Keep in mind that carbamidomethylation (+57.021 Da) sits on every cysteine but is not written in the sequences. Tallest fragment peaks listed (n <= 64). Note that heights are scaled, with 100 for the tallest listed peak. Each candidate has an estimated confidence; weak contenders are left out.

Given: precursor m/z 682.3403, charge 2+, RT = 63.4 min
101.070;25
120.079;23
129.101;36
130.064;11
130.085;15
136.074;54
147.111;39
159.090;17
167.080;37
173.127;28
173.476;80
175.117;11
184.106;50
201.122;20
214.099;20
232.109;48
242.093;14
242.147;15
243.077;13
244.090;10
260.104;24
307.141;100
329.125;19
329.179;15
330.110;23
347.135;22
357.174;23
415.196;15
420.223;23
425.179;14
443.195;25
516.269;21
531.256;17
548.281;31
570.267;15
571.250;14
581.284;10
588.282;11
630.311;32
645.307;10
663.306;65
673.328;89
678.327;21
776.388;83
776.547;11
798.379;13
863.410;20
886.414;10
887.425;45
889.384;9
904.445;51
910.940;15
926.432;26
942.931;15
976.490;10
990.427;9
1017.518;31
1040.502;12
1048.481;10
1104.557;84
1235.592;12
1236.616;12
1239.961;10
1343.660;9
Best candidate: QMSLQLDQICK
ID confidence: 99%
Error: +1.8 ppm; Share of listed intensity explained: 64%; Backbone bonds with an ion: 10 of 10; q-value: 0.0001; Species: Labeo rohita
What each peak is:
mz,ion
101.070,a(1)
129.101,y(1)-H2O
130.085,y(1)-NH3
147.111,y(1)
173.127,int. SL-CO
201.122,int. SL
232.109,a(2)
242.093,b(2)-H2O
242.147,int. LQ
243.077,b(2)-NH3
244.090,int. DQ
260.104,b(2)
307.141,y(2)
329.125,b(3)-H2O
329.179,int. SLQ
330.110,b(3)-NH3
347.135,b(3)
357.174,int. QLD
420.223,y(3)
443.195,b(4)-NH3
531.256,y(4)-NH3
548.281,y(4)
570.267,b(5)-H2O
571.250,b(5)-NH3
663.306,y(5)
673.328,prec-H2O++
776.388,y(6)
798.379,b(7)-H2O
887.425,y(7)-NH3
904.445,y(7)
926.432,b(8)-H2O
1040.502,b(9)-NH3
1104.557,y(9)
1235.592,y(10)

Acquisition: The sample was obtained from Labeo rohita. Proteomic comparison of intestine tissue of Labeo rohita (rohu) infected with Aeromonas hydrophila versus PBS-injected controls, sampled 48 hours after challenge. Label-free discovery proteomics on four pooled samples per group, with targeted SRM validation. Recorded for this sample: material: intestine tissue; treatment: vehicle (PBS injection); time: 48 hours post infection. Proteins were cut into peptides with trypsin. Spectra were recorded on Orbitrap Fusion using HCD fragmentation.